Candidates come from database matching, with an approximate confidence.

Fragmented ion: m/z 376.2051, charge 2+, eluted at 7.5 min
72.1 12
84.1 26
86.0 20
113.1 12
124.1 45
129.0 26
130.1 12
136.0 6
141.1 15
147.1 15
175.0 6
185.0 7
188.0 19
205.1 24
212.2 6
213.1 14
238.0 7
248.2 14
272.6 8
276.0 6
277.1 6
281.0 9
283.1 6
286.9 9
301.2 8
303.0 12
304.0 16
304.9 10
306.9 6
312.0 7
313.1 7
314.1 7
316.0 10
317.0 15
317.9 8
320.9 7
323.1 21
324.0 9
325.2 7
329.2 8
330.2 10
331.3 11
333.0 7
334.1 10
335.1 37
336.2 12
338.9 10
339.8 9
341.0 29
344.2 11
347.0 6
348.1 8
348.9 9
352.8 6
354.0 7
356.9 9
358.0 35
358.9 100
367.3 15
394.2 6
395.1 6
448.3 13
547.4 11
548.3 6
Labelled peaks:
  147.1 y1
  248.2 y2
  335.1 y3
  448.3 y4
  547.4 y5
  205.1 b2
  304.0 b3
  129.0 y1-H2O
  367.3 parent-H2O^2
  72.1 immonium V
  86.0 immonium L/I
Top hit: GM[Oxidation]VISTK
How sure: 99%
Mods: oxidation on M2 | Chemical formula: C31H58N8O11S | Theoretical neutral mass: 750.3946 Da | Precursor mass error: +1.4 ppm | Intensity explained: 23% | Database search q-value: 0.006 | Source protein: Small ribosomal subunit protein uS17 (RPS11, A0A125YQR6) | Residues the ladder does not order: G1-M2

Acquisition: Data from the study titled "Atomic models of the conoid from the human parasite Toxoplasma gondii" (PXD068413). The biological material was derived from Toxoplasma gondii. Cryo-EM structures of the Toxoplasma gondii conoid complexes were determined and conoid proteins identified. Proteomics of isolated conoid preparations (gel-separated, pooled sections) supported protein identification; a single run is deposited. The protein sample was treated with trypsin for digestion. Acquisition instrument: Orbitrap Eclipse. Expect fragment mass errors of up to 0.5 m/z.